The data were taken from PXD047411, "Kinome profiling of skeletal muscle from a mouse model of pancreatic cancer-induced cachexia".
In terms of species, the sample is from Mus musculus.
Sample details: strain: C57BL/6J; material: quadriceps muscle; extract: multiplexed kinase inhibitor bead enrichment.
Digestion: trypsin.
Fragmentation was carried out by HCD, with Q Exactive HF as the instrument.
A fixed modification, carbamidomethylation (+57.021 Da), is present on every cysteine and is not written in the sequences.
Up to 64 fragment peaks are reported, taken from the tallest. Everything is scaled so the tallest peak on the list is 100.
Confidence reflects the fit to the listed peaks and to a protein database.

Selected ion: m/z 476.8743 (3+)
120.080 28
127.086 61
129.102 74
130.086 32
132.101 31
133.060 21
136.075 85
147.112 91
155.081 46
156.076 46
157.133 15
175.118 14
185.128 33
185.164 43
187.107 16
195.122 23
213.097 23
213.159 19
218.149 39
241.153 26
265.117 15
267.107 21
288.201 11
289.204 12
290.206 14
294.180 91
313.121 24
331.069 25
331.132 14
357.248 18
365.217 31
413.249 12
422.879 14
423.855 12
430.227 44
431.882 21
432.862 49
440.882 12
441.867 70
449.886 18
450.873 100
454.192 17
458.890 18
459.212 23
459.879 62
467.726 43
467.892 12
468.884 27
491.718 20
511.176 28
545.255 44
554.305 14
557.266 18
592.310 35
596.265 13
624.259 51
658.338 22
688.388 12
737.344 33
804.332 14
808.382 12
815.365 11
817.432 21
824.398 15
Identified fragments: 156.076 (y1+); 213.097 (y2+); 557.266 (y6+); 491.718 (y11++); 155.081 (b2+); 127.086 (a2+); 136.075 (imm Y)
Hits:
- GPYESGSGHSSGLGH [80%]